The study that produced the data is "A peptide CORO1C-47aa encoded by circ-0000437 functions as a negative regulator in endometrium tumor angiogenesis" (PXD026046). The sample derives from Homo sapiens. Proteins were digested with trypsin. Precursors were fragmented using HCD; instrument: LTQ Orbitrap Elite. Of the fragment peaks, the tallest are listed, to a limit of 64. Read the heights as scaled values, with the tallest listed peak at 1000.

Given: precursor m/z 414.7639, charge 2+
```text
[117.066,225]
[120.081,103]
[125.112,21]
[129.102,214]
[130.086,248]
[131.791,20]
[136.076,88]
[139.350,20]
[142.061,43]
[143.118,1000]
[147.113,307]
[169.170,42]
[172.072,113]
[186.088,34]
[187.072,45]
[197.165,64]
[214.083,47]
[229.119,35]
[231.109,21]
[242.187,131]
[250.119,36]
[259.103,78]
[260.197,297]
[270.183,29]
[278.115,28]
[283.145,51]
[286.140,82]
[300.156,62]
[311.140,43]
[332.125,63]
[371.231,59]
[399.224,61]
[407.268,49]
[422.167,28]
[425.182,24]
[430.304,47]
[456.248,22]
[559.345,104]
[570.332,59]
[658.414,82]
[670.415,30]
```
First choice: [Carbamidomethyl]-IVEGILK
Est. probability: 90%
Chemical formula: C38H69N9O11
Calculated monoisotopic mass: 827.5117 Da
Mass error: +1.9 ppm
Share of listed intensity explained: 68%
Bond coverage: 6 of 6
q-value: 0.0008
Source protein: Elongin-B (ELOB, Q15370)
Location: 30-36
Precursor neutral mass: 827.513 Da
Residues whose order the peaks leave open: none
Fragment ions: 147.113 y(1), 260.197 y(2), 430.304 y(4), 559.345 y(5), 658.414 y(6), 270.183 b(2), 399.224 b(3), 456.248 b(4), 129.102 y(1)-18, 130.086 y(1)-17, 143.118 a(1), 242.187 a(2), 371.231 a(3), 187.072 internal EG, 229.119 internal VE, 286.140 internal VEG, 300.156 internal EGI